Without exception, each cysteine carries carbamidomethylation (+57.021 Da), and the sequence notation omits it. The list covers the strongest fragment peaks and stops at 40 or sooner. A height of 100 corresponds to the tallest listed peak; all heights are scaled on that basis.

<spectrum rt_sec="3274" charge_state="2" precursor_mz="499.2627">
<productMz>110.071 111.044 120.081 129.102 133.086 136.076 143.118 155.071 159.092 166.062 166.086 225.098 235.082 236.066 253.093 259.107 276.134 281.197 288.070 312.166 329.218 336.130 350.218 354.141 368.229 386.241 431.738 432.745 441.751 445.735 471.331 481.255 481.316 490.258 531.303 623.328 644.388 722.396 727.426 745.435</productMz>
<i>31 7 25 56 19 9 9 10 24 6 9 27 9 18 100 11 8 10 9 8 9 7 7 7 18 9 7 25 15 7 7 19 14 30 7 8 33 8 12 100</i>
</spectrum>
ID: DHTLRVWA
Match probability: 99%
Also possible: -
PTMs: none
Theoretical neutral mass: 996.5141 Da
Cleavages seen: 6 of 7
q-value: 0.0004
Protein match: Guanine nucleotide-binding protein subunit beta-5 (GNB5, O14775)
Organism: Homo sapiens
Neutral mass: 996.511 Da
Residues the ladder does not order: W7-A8
Fragment annotation: 110.071 imm H, 159.092 imm W, 225.098 a2, 235.082 b2-H2O, 253.093 b2, 276.134 y2, 312.166 b5++, 336.130 b3-H2O, 354.141 b3, 432.745 y7-H2O++, 441.751 y7++, 445.735 b7-H2O++, 490.258 precursor-H2O++, 531.303 y4, 623.328 b5, 644.388 y5, 722.396 b6, 727.426 y6-H2O, 745.435 y6

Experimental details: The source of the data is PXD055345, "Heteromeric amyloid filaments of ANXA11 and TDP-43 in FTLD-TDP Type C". The sample was taken from Homo sapiens. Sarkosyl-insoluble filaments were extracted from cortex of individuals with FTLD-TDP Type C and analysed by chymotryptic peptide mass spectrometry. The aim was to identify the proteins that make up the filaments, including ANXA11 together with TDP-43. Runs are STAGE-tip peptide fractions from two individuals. Conditions of this sample: material: prefrontal cortex, sarkosyl-insoluble filament extract; clinical group: FTLD-TDP type C; extract: sarkosyl-insoluble, chymotrypsin digest; fraction: 3. The protease used was chymotrypsin. Run on Q Exactive Plus, fragmented with HCD.